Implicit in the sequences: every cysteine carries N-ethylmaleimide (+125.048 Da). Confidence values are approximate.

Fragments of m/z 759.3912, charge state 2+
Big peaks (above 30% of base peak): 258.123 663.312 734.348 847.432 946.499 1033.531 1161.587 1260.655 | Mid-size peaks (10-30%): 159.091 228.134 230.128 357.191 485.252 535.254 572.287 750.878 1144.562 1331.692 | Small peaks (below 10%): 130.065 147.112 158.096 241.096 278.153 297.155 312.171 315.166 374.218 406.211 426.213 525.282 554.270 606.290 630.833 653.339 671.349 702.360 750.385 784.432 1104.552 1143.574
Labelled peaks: 147.112 is y1 +K, 278.153 is y2 +M, 406.211 is y3 +Q, 535.254 is y4 +E, 606.290 is y5 +A, 663.312 is y6 +G, 734.348 is y7 +A, 847.432 is y8 +L, 946.499 is y9 +V, 1033.531 is y10 +S, 1161.587 is y11 +Q, 1260.655 is y12 +V, 630.833 is y12^2+, 1331.692 is y13 +A, 258.123 is b2 +WA, 357.191 is b3 +V, 485.252 is b4 +Q, 572.287 is b5 +S, 671.349 is b6 +V, 784.432 is b7 +L, 1143.574 is y11-H2O, 1144.562 is y11-NH3, 554.270 is b5-H2O, 653.339 is b6-H2O, 230.128 is a2, 750.385 is precursor-H2O^2+, 750.878 is precursor-NH3^2+, 228.134 is internal VQ, 297.155 is internal VQS-H2O, 315.166 is internal VQS, 159.091 is imm W
Suggested sequence: WAVQSVLAGAEQMK, 0.99
PTMs: none
Elemental formula: C67H108N18O20S
Precursor error: -1.9 ppm
Intensity explained: 93%
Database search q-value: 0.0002
Measured neutral mass: 1516.768 Da

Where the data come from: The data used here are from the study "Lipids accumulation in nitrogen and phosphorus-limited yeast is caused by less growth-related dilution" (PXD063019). The study covers Yarrowia lipolytica and Rhodotorula toruloides. The proteins were cleaved with trypsin. MS2 fragmentation method: HCD.